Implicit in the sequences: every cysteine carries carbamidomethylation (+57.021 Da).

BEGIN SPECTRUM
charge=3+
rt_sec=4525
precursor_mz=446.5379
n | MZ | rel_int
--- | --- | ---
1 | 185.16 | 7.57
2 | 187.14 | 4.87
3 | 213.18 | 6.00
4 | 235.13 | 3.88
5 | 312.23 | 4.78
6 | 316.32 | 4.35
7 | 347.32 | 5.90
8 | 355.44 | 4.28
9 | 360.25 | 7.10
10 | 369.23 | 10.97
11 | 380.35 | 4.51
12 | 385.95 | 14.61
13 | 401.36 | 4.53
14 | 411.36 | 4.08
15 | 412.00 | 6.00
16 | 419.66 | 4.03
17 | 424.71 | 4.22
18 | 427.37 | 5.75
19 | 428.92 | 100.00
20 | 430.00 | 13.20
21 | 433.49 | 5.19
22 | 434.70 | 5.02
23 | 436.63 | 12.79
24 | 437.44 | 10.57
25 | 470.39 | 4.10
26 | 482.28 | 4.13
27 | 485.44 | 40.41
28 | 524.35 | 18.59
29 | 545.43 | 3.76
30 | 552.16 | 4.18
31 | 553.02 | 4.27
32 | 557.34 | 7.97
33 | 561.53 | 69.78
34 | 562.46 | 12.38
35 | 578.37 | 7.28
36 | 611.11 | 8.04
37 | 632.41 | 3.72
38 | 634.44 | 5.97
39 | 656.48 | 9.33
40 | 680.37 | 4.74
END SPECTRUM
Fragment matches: 312.23 y2+ +HR, 427.37 y3+ +D, 347.32 y5++ +HE, 428.92 y6++ +Y, 485.44 y7++ +L, 578.37 y8++ +W, 385.95 y8+++, 369.23 b3+ +(pyro)-QAW, 482.28 b4+ +L
Putative peptide: (pyro)-QAWLYHEDHR 95%
Modified residues: cyclisation to pyroglutamate on the N-terminus; Formula: C61H80N18O17; Calculated mass: 1336.5949 Da; Explained intensity: 42%; Protein: Stabilin-1 (STAB1, Q9NY15); Precursor neutral mass: 1336.592 Da; Residues whose order the peaks leave open: Q1-A2, H6-E7, H9-R10

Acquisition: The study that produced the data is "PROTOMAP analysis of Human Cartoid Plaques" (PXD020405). Organism(s): Homo sapiens. Sample conditions: material: carotid atherosclerotic plaque tissue; clinical group: carotid atherosclerosis; method: SDS-PAGE in-gel tryptic digest, label-free LC-MS/MS; fraction: gel band 1. For digestion, trypsin was used. Fragmentation used: CID. Expect fragment mass errors of up to 0.5 m/z.